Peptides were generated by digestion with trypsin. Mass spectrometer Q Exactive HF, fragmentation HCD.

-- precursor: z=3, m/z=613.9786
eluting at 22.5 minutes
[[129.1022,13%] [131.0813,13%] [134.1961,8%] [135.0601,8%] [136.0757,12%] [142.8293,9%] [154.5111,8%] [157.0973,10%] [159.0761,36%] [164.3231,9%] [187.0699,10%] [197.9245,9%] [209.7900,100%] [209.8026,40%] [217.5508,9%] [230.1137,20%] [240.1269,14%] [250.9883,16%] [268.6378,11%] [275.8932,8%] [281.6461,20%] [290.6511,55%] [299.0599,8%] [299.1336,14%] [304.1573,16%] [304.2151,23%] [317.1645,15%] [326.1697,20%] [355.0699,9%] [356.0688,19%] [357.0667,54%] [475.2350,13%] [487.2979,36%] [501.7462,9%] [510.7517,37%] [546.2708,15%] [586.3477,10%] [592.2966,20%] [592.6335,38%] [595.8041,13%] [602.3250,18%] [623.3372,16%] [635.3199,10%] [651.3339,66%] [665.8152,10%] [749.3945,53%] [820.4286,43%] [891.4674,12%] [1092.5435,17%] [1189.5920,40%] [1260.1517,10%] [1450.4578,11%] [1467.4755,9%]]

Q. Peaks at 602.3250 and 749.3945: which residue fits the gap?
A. The distance between the peaks is 147.0695, which fits the residue mass of phenylalanine (F), 147.0684.

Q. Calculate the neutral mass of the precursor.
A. It comes to 1838.914 Da, via (m/z − 1.00728) × 3.

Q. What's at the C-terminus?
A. R = arginine.

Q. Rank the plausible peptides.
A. RGGAHTAPSNAAFDAQLR (confidence 0.99)

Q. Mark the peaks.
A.
int DA-CO 159.0761
int DA 187.0699
b5(2+) 240.1269
b6-H2O(2+) 281.6461
b6(2+) 290.6511
int PSN 299.1336
b7-H2O(2+) 317.1645
b7(2+) 326.1697
b10(2+) 475.2350
y4 487.2979
b11-H2O(2+) 501.7462
b11(2+) 510.7517
b12(2+) 546.2708
y5 602.3250
a7 623.3372
b7 651.3339
y6 749.3945
y7 820.4286
y8 891.4674
y10 1092.5435
y11 1189.5920

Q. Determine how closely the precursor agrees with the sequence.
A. A theoretical m/z of 613.9785 puts the error at +0.2 ppm.

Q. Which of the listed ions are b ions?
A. b5, b6, b7, b10, b11 and b12.

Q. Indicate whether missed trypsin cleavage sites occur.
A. Cleavage did not occur after R1; the total is 1.